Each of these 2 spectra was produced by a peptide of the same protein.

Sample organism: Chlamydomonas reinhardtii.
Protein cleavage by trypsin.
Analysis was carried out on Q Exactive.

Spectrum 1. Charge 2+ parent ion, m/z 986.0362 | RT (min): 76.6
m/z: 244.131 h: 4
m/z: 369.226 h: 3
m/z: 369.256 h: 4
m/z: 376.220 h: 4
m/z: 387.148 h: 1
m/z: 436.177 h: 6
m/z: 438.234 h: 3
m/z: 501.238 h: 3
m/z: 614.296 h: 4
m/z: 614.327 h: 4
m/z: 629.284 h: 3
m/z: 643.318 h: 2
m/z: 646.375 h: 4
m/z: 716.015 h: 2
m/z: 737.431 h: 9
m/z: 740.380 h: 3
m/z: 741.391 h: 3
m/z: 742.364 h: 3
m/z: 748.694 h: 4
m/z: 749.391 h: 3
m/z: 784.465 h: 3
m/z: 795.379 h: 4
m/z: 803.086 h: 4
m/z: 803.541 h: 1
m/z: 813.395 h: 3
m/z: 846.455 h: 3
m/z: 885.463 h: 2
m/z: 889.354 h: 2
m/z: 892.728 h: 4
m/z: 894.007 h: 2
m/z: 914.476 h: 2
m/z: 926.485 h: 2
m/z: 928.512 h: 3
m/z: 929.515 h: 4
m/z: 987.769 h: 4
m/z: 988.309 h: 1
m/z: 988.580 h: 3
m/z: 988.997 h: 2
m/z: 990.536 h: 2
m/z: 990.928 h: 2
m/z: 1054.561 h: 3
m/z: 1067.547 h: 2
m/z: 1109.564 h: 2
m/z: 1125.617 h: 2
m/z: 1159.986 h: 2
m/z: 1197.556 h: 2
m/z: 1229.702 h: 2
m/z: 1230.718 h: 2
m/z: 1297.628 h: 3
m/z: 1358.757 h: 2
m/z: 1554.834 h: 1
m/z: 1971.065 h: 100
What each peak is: y6 (646.375) | y8 (846.455) | y12 (1229.702) | y13 (1358.757) | y18++ (928.512) | b7 (742.364) | b8 (813.395) | b9 (926.485) | b10 (1054.561) | b11 (1125.617) | b15++ (749.391) | y2-H2O (244.131) | b8-H2O (795.379) | b15-H2O++ (740.380) | prec (1971.065)
Sequence: DAIAELEALKAEATAVLDK (0.99)

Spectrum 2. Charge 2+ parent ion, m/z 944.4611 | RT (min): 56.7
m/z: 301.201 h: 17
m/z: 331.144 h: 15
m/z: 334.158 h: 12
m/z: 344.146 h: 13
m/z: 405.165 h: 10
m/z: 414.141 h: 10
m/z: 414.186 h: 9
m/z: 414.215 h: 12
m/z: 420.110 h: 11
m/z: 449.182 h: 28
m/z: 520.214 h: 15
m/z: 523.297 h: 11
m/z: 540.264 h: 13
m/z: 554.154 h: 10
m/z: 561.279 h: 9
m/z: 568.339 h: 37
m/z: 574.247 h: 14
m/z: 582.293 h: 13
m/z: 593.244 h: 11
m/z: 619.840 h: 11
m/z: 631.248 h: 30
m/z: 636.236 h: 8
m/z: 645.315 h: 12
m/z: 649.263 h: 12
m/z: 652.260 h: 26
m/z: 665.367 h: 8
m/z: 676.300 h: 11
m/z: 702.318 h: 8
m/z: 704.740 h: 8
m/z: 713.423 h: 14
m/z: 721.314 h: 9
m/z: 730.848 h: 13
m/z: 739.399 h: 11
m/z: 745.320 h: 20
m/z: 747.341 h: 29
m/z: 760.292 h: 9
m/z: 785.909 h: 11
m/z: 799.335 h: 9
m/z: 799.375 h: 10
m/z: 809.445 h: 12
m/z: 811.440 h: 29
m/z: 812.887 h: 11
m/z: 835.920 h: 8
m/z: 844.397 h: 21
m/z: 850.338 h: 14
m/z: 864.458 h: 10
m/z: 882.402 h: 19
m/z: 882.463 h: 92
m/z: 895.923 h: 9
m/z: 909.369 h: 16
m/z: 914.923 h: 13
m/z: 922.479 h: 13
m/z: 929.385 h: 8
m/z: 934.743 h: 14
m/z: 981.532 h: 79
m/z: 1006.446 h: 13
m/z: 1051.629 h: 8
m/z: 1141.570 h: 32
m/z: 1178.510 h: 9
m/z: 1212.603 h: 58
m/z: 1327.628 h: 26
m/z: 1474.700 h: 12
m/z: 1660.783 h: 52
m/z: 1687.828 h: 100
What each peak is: y6 (568.339) | y8 (811.440) | y9 (882.463) | y10 (981.532) | y11 (1141.570) | y12 (1212.603) | y13 (1327.628) | y14 (1474.700) | y15 (1660.783) | b3 (414.215) | b4 (561.279) | b5 (676.300) | b6 (747.341) | b8 (1006.446) | y7-NH3 (665.367) | y9-H2O (864.458) | int. AC(cam)V (331.144) | int. WFD (449.182)
Sequence: VQWFDAC(cam)VAENPAVGPK (0.99)

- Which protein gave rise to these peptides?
  Uncharacterized protein (CHLRE_13g581600v5, A8HTX7).

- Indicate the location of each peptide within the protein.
  DAIAELEALKAEATAVLDK (245-263), VQWFDACVAENPAVGPK (306-322).

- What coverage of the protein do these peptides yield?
  They cover 36 of 325 residues (11%).